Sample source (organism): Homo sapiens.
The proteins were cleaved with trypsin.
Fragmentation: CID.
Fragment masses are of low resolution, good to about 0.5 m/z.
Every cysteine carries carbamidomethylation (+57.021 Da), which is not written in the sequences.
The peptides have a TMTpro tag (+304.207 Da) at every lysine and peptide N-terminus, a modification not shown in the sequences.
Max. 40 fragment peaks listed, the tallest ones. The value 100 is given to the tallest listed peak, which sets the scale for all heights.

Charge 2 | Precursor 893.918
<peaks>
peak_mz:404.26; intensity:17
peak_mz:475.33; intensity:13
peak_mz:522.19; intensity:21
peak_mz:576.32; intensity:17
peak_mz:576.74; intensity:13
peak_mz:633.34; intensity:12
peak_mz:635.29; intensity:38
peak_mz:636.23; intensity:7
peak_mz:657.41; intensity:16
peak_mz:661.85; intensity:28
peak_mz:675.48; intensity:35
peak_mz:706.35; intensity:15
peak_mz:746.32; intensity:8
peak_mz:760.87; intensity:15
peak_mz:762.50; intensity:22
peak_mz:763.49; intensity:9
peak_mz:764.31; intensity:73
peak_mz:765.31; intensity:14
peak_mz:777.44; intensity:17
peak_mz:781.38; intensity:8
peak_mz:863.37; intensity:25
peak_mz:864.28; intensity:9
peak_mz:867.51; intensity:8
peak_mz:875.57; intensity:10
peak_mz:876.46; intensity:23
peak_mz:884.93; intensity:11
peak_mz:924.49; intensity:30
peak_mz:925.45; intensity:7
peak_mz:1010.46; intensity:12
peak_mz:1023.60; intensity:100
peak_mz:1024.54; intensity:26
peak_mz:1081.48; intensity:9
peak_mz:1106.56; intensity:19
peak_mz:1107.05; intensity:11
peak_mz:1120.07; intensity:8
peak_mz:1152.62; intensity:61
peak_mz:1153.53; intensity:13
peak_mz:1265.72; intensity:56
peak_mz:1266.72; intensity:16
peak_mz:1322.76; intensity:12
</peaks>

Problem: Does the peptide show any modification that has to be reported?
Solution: No, nothing to report.

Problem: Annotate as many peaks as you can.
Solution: {"1023.60": "b7", "764.31": "y7", "1152.62": "b8", "1265.72": "b9", "635.29": "y6", "924.49": "b6", "1024.54": "b7 13C", "863.37": "y8", "522.19": "y5", "777.44": "b5", "1266.72": "b9 13C", "706.35": "b4", "765.31": "y7 13C", "1153.53": "b8 13C", "1010.46": "y9", "1322.76": "b10", "884.93": "parent-H2O^2", "1081.48": "y10", "864.28": "y8 13C", "746.32": "y7-H2O", "925.45": "b6 13C", "636.23": "y6 13C"}

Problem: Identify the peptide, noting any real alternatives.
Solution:
* QSGEAFVELGSEDD [secure]